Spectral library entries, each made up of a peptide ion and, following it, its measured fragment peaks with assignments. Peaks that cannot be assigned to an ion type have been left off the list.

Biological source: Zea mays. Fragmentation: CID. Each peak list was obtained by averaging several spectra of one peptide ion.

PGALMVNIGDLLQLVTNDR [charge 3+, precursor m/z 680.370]
339.200 : 11 "b4"
404.187 : 10 "y3"
470.238 : 18 "b5"
505.229 : 42 "y4"
541.307 : 6 "a6"
569.304 : 19 "b6"
587.273 : 9 "y5-NH3"
604.295 : 100 "y5"
683.352 : 24 "b7"
717.379 : 90 "y6"
796.424 : 20 "b8"
797.438 : 6 "b8+i"
828.417 : 8 "y7-NH3"
845.435 : 95 "y7"
853.461 : 5 "b9"
951.457 : 7 "b10-NH3"
958.517 : 19 "y8"
968.472 : 61 "b10"
1054.571 : 8 "y9-NH3"
1064.528 : 5 "b11-NH3"
1081.558 : 19 "b11"
1082.558 : 24 "b11+i"
1194.634 : 9 "b12"
1243.657 : 5 "y11"
1322.692 : 7 "b13"
Est. probability: 0.99

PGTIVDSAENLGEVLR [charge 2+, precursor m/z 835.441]
256.123 : 31 "b3"
341.216 : 30 "a4"
351.197 : 36 "b4-H2O"
369.208 : 87 "b4"
387.266 : 18 "y3"
440.275 : 26 "a5"
468.274 : 50 "b5"
573.330 : 64 "y5"
574.326 : 29 "y5+i"
583.306 : 43 "b6"
670.330 : 27 "b7"
686.408 : 19 "y6"
707.864 : 23 "y13^2"
723.362 : 23 "b8-H2O"
741.367 : 51 "b8"
786.904 : 19 "y15^2"
800.454 : 57 "y7"
826.427 : 100 "precursor-H2O^2"
842.409 : 18 "a9"
870.406 : 41 "b9"
929.496 : 60 "y8"
982.536 : 39 "y9-H2O"
1087.559 : 66 "y10"
1097.541 : 21 "b11"
1202.591 : 98 "y11"
1301.644 : 75 "y12"
Est. probability: 0.99

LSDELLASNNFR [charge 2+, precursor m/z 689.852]
298.134 : 6 "b3-H2O"
314.089 : 3 "SDE-H2O internal"
316.143 : 7 "b3"
332.103 : 8 "SDE internal"
358.152 : 10 "DEL internal"
417.190 : 7 "a4"
427.173 : 11 "b4-H2O"
445.185 : 53 "b4"
530.271 : 21 "a5"
531.284 : 7 "a5+i"
540.256 : 6 "b5-H2O"
550.265 : 9 "y4"
558.268 : 42 "b5"
637.294 : 57 "y5"
643.357 : 8 "a6"
653.341 : 5 "b6-H2O"
671.350 : 13 "b6"
680.833 : 4 "precursor-H2O^2"
708.330 : 100 "y6"
742.386 : 12 "b7"
821.414 : 74 "y7"
934.498 : 21 "y8"
1178.562 : 8 "y10"
1179.565 : 10 "y10+i"
1265.590 : 4 "y11"
Est. probability: 0.99

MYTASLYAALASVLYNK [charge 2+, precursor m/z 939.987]
267.111 : 25 "a2"
295.106 : 23 "b2"
378.142 : 25 "b3-H2O"
396.151 : 37 "b3"
424.212 : 41 "y3"
449.178 : 26 "b4-H2O"
467.190 : 24 "b4"
536.210 : 26 "b5-H2O"
537.296 : 43 "y4"
554.219 : 33 "b5"
636.364 : 26 "y5"
639.308 : 23 "a6"
649.294 : 56 "b6-H2O"
667.299 : 40 "b6"
723.393 : 71 "y6"
794.427 : 100 "y7"
812.355 : 27 "b7-H2O"
830.366 : 33 "b7"
873.408 : 12 "a8"
883.395 : 18 "b8-H2O"
901.396 : 28 "b8"
907.512 : 65 "y8"
930.972 : 24 "precursor-H2O^2"
954.426 : 17 "b9-H2O"
972.439 : 28 "b9"
978.551 : 81 "y9"
1049.586 : 100 "y10"
1212.650 : 81 "y11"
1325.731 : 17 "y12"
1412.754 : 20 "y13"
Est. probability: 0.99